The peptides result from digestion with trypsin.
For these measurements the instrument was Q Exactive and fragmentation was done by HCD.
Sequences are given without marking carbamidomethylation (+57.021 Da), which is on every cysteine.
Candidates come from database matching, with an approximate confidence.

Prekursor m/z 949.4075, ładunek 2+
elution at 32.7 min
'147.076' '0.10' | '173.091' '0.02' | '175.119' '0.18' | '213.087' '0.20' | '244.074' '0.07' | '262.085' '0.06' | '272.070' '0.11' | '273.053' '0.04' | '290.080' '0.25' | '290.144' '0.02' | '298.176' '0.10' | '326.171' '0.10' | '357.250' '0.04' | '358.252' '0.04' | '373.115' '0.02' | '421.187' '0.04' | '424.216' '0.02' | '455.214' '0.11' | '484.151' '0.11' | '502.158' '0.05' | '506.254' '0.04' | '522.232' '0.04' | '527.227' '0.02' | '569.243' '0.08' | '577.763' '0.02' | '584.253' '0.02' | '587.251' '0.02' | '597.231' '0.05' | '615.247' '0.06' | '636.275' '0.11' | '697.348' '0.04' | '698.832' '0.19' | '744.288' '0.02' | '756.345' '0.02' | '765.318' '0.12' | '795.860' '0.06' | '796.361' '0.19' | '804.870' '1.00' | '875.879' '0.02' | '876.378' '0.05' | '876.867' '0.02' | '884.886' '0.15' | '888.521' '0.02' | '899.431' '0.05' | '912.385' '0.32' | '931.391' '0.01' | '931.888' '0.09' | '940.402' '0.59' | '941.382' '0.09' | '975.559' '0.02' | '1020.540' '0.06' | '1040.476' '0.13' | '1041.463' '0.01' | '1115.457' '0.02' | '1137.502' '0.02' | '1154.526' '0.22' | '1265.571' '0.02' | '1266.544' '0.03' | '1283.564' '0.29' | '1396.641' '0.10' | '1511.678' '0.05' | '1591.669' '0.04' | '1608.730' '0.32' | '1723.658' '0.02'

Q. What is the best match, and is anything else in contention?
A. ECPDIENKFENTMDR
Reliability: high

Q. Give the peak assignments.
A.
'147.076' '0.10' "n/a" | '173.091' '0.02' "n/a" | '175.119' '0.18' "y(1)" | '213.087' '0.20' "int PD" | '244.074' '0.07' "n/a" | '262.085' '0.06' "a(2)" | '272.070' '0.11' "b(2)-H2O" | '273.053' '0.04' "n/a" | '290.080' '0.25' "b(2)" | '290.144' '0.02' "y(2)" | '298.176' '0.10' "n/a" | '326.171' '0.10' "int PDI" | '357.250' '0.04' "n/a" | '358.252' '0.04' "n/a" | '373.115' '0.02' "int CPD" | '421.187' '0.04' "y(3)" | '424.216' '0.02' "n/a" | '455.214' '0.11' "int PDIE" | '484.151' '0.11' "b(4)-H2O" | '502.158' '0.05' "b(4)" | '506.254' '0.04' "n/a" | '522.232' '0.04' "y(4)" | '527.227' '0.02' "n/a" | '569.243' '0.08' "y(9)-NH3^2+" | '577.763' '0.02' "y(9)^2+" | '584.253' '0.02' "n/a" | '587.251' '0.02' "a(5)" | '597.231' '0.05' "b(5)-H2O" | '615.247' '0.06' "b(5)" | '636.275' '0.11' "y(5)" | '697.348' '0.04' "int PDIENK" | '698.832' '0.19' "y(11)^2+" | '744.288' '0.02' "b(6)" | '756.345' '0.02' "y(12)^2+" | '765.318' '0.12' "y(6)" | '795.860' '0.06' "y(13)-H2O^2+" | '796.361' '0.19' "y(13)-NH3^2+" | '804.870' '1.00' "y(13)^2+" | '875.879' '0.02' "y(14)-H2O^2+" | '876.378' '0.05' "y(14)-NH3^2+" | '876.867' '0.02' "n/a" | '884.886' '0.15' "y(14)^2+" | '888.521' '0.02' "n/a" | '899.431' '0.05' "n/a" | '912.385' '0.32' "y(7)" | '931.391' '0.01' "n/a" | '931.888' '0.09' "n/a" | '940.402' '0.59' "prec-H2O^2+" | '941.382' '0.09' "n/a" | '975.559' '0.02' "n/a" | '1020.540' '0.06' "n/a" | '1040.476' '0.13' "y(8)" | '1041.463' '0.01' "n/a" | '1115.457' '0.02' "n/a" | '1137.502' '0.02' "y(9)-NH3" | '1154.526' '0.22' "y(9)" | '1265.571' '0.02' "y(10)-H2O" | '1266.544' '0.03' "y(10)-NH3" | '1283.564' '0.29' "y(10)" | '1396.641' '0.10' "y(11)" | '1511.678' '0.05' "y(12)" | '1591.669' '0.04' "n/a" | '1608.730' '0.32' "y(13)" | '1723.658' '0.02' "n/a"

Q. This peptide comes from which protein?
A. Uncharacterized protein (PSYICH_LOCUS2493, A0A9P0CHA6), residues 60 to 74.

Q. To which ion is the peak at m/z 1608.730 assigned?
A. m/z 1608.730, ion y(13), the last 13 residues (PDIENKFENTMDR), charge 1+.

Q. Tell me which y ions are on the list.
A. y1, y2, y3, y4, y5, y6, y7, y8, y9, y10, y11, y12, y13 and y14.